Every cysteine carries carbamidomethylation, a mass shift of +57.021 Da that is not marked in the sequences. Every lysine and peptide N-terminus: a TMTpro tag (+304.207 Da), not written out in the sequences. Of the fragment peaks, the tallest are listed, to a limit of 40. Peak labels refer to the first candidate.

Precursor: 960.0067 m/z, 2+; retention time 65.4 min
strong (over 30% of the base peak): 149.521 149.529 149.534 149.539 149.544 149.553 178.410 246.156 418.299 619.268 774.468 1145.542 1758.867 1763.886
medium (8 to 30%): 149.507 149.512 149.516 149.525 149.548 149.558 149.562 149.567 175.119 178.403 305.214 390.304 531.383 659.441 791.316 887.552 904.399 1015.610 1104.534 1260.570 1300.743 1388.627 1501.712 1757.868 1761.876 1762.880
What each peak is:
- 175.119: y1 +R
- 246.156: y2 +A
- 619.268: y5 +EED
- 791.316: y7 +GD
- 904.399: y8 +L
- 1145.542: y10 +LQ
- 1260.570: y11 +D
- 1388.627: y12 +Q
- 1501.712: y13 +L
- 418.299: b1 +L
- 531.383: b2 +L
- 659.441: b3 +Q
- 774.468: b4 +D
- 887.552: b5 +L
- 1015.610: b6 +Q
- 1300.743: b9 +LGD
- 390.304: a1
- 305.214: intact tag
Putative peptide: LLQDLQLGDEEDAR
Chance of being right: 0.99
Monoisotopic mass: 1917.9968 Da | Matched intensity: 45% | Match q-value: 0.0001 | Protein match: Ribosome biogenesis protein BMS1 homolog (BMS1, Q14692) | Residues: 25-38 | Observed mass: 1917.999 Da | Order not shown by the fragments: G8-D9, E10-D12

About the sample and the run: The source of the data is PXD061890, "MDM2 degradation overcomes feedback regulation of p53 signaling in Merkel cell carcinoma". Source organism: Homo sapiens. The proteins were cleaved with trypsin. The fragmentation method was HCD, and the measurements were made on Orbitrap Fusion Lumos.